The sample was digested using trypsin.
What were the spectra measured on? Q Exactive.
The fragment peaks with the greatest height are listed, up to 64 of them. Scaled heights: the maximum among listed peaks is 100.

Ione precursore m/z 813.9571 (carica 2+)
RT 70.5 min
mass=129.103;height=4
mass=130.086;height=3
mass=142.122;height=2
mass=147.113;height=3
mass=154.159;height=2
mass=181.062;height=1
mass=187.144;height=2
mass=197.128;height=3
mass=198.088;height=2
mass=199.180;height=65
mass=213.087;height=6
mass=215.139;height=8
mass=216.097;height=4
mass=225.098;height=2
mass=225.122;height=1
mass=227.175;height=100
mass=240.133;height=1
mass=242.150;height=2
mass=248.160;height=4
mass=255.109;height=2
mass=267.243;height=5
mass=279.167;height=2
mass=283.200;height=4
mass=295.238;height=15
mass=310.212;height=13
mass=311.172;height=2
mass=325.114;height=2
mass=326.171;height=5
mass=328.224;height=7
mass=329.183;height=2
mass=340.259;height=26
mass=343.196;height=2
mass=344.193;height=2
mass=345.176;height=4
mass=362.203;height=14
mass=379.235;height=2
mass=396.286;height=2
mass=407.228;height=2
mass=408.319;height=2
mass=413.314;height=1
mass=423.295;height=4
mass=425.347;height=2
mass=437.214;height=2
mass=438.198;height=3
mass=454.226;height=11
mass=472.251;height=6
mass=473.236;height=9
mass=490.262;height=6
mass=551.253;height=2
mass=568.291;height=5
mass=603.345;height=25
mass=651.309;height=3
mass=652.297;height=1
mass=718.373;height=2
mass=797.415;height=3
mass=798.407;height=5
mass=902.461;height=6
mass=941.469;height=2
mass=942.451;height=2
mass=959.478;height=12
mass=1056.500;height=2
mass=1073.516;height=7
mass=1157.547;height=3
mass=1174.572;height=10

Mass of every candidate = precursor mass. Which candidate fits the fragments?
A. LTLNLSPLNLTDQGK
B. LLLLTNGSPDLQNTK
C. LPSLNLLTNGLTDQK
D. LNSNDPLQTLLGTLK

Pick B, LLLLTNGSPDLQNTK.

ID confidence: 0.99
Labelled peaks:
- y1, 147.11
- y2, 248.16
- y3, 362.20
- y4, 490.26
- y5, 603.35
- y6, 718.37
- y8, 902.46
- y9, 959.48
- y10, 1073.52
- y11, 1174.57
- b2, 227.18
- b3, 340.26
- y1-H2O, 129.10
- y1-NH3, 130.09
- y3-H2O, 344.19
- y3-NH3, 345.18
- y4-H2O, 472.25
- y4-NH3, 473.24
- y7-H2O, 797.42
- y9-H2O, 941.47
- y9-NH3, 942.45
- y10-NH3, 1056.50
- y11-NH3, 1157.55
- a2, 199.18
- int LT-CO, 187.14
- int LT-H2O, 197.13
- int TN-H2O, 198.09
- int PD, 213.09
- int LT, 215.14
- int TN, 216.10
- int LQ, 242.15
- int LLT-H2O, 310.21
- int LTN-H2O, 311.17
- int PDL, 326.17
- int LLT, 328.22
- int LTN, 329.18
- int PDLQ, 454.23